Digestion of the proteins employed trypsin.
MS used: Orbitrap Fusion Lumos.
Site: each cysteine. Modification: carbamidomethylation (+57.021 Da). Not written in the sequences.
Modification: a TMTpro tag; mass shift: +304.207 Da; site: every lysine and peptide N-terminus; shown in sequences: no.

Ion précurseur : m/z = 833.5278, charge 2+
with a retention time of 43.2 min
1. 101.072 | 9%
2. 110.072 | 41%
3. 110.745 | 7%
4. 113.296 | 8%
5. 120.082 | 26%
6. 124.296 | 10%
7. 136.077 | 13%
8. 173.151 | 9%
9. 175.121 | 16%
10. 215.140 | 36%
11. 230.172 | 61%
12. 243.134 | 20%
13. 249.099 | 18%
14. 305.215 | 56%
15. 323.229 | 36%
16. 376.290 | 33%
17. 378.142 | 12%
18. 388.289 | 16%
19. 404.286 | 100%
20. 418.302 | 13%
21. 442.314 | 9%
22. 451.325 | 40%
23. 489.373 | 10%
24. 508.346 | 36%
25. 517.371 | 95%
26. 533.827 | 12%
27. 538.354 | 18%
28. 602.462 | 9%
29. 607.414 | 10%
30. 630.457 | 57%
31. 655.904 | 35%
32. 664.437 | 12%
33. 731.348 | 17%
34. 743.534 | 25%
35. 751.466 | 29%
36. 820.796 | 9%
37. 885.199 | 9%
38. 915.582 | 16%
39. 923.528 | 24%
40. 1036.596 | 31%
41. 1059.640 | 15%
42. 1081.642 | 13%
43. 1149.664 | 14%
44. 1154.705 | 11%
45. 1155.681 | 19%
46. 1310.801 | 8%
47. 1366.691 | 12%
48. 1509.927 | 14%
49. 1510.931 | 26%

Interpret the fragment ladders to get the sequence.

The 2+ precursor ion, m/z 833.5278, has neutral mass 1665.041 Da.

From a start of water plus a proton (19.018), the y ions read from the C-terminal end:
y1 451.325: +432.307 = K(+304.21)
y2 508.346: +57.021 = G
y3 607.414: +99.068 = V
y4 664.437: +57.023 = G
y5 751.466: +87.029 = S
y7 923.528: +172.062 = a gap that fits D + G (order open)
y8 1036.596: +113.068 = L/I
y9 1149.664: +113.068 = L/I
From the final y ion to the whole peptide (MH+): 516.38 = an unread stretch

b series, read from the N-terminus, beginning at a proton (1.007):
b1 404.286: +403.279 = V with the terminal +304.21
b2 517.371: +113.085 = L/I
b3 630.457: +113.086 = L/I
b4 743.534: +113.077 = L/I
b6 915.582: +172.048 = a gap that fits D + G (order open)
b8 1059.640: +144.058 = a gap that fits G + S (order open)
The last b ion falls 588.40 short of MH+ minus water, which corresponds to a gap that fits K(+304.21) + R (order open)

Putting the steps together: VLLL<gap 172.048>SGVGK. This is not a full sequence. I and L are not distinguished.

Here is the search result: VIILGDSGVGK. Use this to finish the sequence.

172.048 = GD (calculated 172.048)
The whole peptide comes to 1665.032 Da, against 1665.041 measured.

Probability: 99%
Marked peaks: tag ion at 305.215 | a1 at 376.290 | b1 at 404.286 | y1 at 451.325 | a2 at 489.373 | y2 at 508.346 | b2 at 517.371 | a3 at 602.462 | y3 at 607.414 | b3 at 630.457 | y4 at 664.437 | b4 at 743.534 | y5 at 751.466 | b6 at 915.582 | y7 at 923.528 | y8 at 1036.596 | b8 at 1059.640 | y9 at 1149.664